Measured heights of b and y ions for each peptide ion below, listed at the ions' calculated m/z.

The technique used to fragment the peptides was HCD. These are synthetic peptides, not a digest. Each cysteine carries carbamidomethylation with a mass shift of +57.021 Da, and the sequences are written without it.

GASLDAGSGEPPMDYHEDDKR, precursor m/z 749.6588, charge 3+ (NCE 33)
701.806 , 100 "y11 2+"
303.214 , 37 "y2"
653.280 , 16 "y10 2+"
1402.606 , 16 "y11"
216.098 , 15 "b3"
962.433 , 9 "y7"
1305.553 , 9 "y10"
866.865 , 9 "y15 2+"
175.119 , 7 "y1"
902.384 , 6 "y16 2+"
959.897 , 5 "y17 2+"
662.310 , 5 "y5"
799.369 , 5 "y6"
838.354 , 5 "y14 2+"
1077.460 , 5 "y8"
418.241 , 4 "y3"
129.066 , 4 "b2"
444.209 , 4 "b5"
794.838 , 3 "y13 2+"
329.182 , 3 "b4"
533.268 , 2 "y4"
481.720 , 2 "y7 2+"
1208.500 , 2 "y9"
539.233 , 2 "y8 2+"
604.754 , 2 "y9 2+"
515.246 , 2 "b6"

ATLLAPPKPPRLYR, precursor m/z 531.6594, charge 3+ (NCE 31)
562.340 , 100 "y9 2+"
597.859 , 54 "y10 2+"
654.401 , 34 "y11 2+"
710.943 , 18 "y12 2+"
513.814 , 8 "y8 2+"
286.176 , 6 "b3"
399.260 , 6 "b4"
175.119 , 6 "y1"
173.092 , 5 "b2"
801.473 , 2 "y6"
401.240 , 2 "y6 2+"
470.297 , 2 "b5"
465.288 , 1 "y7 2+"
1026.621 , 1 "y8"
761.467 , 1 "y13 2+"
338.182 , 1 "y2"

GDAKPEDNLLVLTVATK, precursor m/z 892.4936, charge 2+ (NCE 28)
1412.800 , 100 "y13"
806.469 , 57 "y15 2+"
706.903 , 28 "y13 2+"
770.951 , 15 "y14 2+"
319.198 , 12 "y3"
632.398 , 11 "y6"
372.188 , 11 "b4"
519.314 , 11 "y5"
248.160 , 9 "y2"
1071.677 , 9 "y10"
844.550 , 7 "y8"
713.310 , 7 "b7"
731.466 , 7 "y7"
1152.589 , 6 "b11"
418.266 , 5 "y4"
1053.521 , 5 "b10"
576.798 , 5 "b11 2+"
1186.704 , 5 "y11"
1265.674 , 4 "b12"
1315.747 , 4 "y12"
940.437 , 4 "b9"
147.113 , 3 "y1"
683.864 , 3 "b13 2+"
957.634 , 3 "y9"
1465.790 , 3 "b14"
527.264 , 3 "b10 2+"
244.093 , 3 "b3"
598.283 , 2 "b6"
469.241 , 2 "b5"
1366.721 , 2 "b13"
633.340 , 2 "b12 2+"
1536.827 , 2 "b15"
470.722 , 1 "b9 2+"
863.983 , 1 "y16 2+"
827.353 , 1 "b8"
819.441 , 1 "b16 2+"
1637.875 , 1 "b16"
768.917 , 1 "b15 2+"
173.056 , 1 "b2"

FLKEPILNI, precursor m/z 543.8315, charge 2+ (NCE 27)
246.145 , 100 "y2"
841.518 , 95 "b7"
826.503 , 88 "y7"
728.434 , 84 "b6"
518.297 , 41 "b4"
955.561 , 36 "b8"
261.160 , 33 "b2"
132.102 , 29 "y1"
359.229 , 20 "y3"
939.587 , 18 "y8"
569.366 , 17 "y5"
615.350 , 13 "b5"
478.284 , 13 "b8 2+"
389.255 , 9 "b3"
421.263 , 8 "b7 2+"
364.721 , 6 "b6 2+"
308.179 , 5 "b5 2+"
698.408 , 4 "y6"

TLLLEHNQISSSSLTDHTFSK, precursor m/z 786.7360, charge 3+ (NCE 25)
215.139 , 100 "b2"
835.394 , 98 "y7"
1072.535 , 92 "y19 2+"
769.378 , 76 "y14 2+"
959.451 , 71 "y17 2+"
949.510 , 69 "b8"
894.929 , 68 "y16 2+"
475.259 , 63 "b8 2+"
1015.993 , 62 "y18 2+"
1035.510 , 60 "y9"
328.223 , 55 "b3"
1296.607 , 52 "y12"
734.347 , 28 "y6"
826.400 , 27 "y15 2+"
1209.575 , 27 "y11"
147.113 , 25 "y1"
619.320 , 24 "y5"
648.807 , 23 "y12 2+"
707.409 , 23 "b6"
1062.594 , 21 "b9"
1236.658 , 21 "b11"
1122.543 , 21 "y10"
575.317 , 19 "b10 2+"
482.261 , 19 "y4"
531.801 , 16 "b9 2+"

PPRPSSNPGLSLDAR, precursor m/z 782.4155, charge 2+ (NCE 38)
246.156 , 100 "y2"
1318.675 , 41 "b13"
1213.617 , 26 "y12"
175.119 , 18 "y1"
351.214 , 13 "b3"
736.374 , 9 "b7"
828.457 , 8 "y8"
685.363 , 7 "y13 2+"
733.889 , 6 "y14 2+"
1029.532 , 4 "y10"
445.728 , 4 "b9 2+"
890.448 , 3 "b9"
942.500 , 3 "y9"
361.183 , 3 "y3"
1003.532 , 2 "b10"
1389.712 , 2 "b14"
659.841 , 2 "b13 2+"
607.312 , 2 "y12 2+"
561.299 , 2 "y5"
545.786 , 2 "b11 2+"
195.113 , 2 "b2"
502.270 , 2 "b10 2+"
1090.564 , 2 "b11"
731.405 , 2 "y7"

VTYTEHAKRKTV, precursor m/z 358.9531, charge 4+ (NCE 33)
420.264 , 100 "y7 2+"
702.462 , 77 "y6"
535.309 , 76 "y9 2+"
110.071 , 53 "Imm-H"
839.521 , 34 "y7"
631.425 , 33 "y5"
616.841 , 13 "y10 2+"
503.330 , 13 "y4"
607.836 , 9 "b10 2+"
484.785 , 9 "y8 2+"
201.123 , 9 "b2"
968.564 , 7 "y8"
351.735 , 6 "y6 2+"

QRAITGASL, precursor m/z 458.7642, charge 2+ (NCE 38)
132.102 , 100 "y1"
219.134 , 86 "y2"
627.357 , 82 "b6"
698.394 , 64 "b7"
785.426 , 19 "b8"
469.288 , 18 "b4"
356.204 , 17 "b3"
285.167 , 17 "b2"
570.336 , 14 "b5"
314.182 , 3 "b6 2+"

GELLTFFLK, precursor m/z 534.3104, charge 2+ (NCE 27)
655.381 , 100 "y5"
768.465 , 86 "y6"
881.549 , 66 "y7"
187.071 , 65 "b2"
300.155 , 53 "b3"
554.334 , 20 "y4"
441.278 , 9 "y7 2+"
147.113 , 9 "y1"
407.265 , 9 "y3"
260.197 , 7 "y2"
413.239 , 5 "b4"
514.287 , 2 "b5"
384.736 , 2 "y6 2+"
808.424 , 1 "b7"
661.356 , 1 "b6"
921.508 , 1 "b8"

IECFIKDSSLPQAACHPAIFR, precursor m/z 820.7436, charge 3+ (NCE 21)
634.322 , 100 "y11 2+"
603.361 , 42 "y5"
929.435 , 37 "b16 2+"
899.457 , 36 "y16 2+"
835.409 , 35 "y15 2+"
1193.587 , 34 "b10"
900.451 , 31 "y7"
971.488 , 24 "y8"
550.233 , 15 "b4"
777.896 , 15 "y14 2+"
791.412 , 13 "b6"
243.134 , 13 "b2"
175.119 , 13 "y1"
521.766 , 13 "y9 2+"
663.317 , 13 "b5"
403.165 , 11 "b3"
1042.525 , 11 "y9"
1267.636 , 10 "y11"
450.729 , 10 "y7 2+"
780.890 , 10 "b14 2+"
906.439 , 10 "b7"
370.714 , 9 "y6 2+"
955.999 , 8 "y17 2+"
1109.548 , 8 "y19 2+"
322.187 , 6 "y2"

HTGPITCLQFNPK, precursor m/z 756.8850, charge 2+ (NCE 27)
239.114 , 100 "b2"
1274.656 , 91 "y11"
244.166 , 57 "y2"
1008.493 , 39 "b9"
1269.604 , 29 "b11"
1375.704 , 23 "y12"
1217.635 , 19 "y10"
688.356 , 18 "y12 2+"
1007.498 , 18 "y8"
358.208 , 13 "y3"
609.321 , 12 "y10 2+"
906.450 , 10 "y7"
1155.562 , 10 "b10"
296.135 , 10 "b3"
505.277 , 9 "y4"
506.272 , 9 "b5"
633.336 , 7 "y5"
767.350 , 5 "b7"
880.435 , 5 "b8"
147.113 , 4 "y1"
440.721 , 4 "b8 2+"
746.420 , 4 "y6"
607.320 , 3 "b6"
1120.582 , 2 "y9"
637.832 , 2 "y11 2+"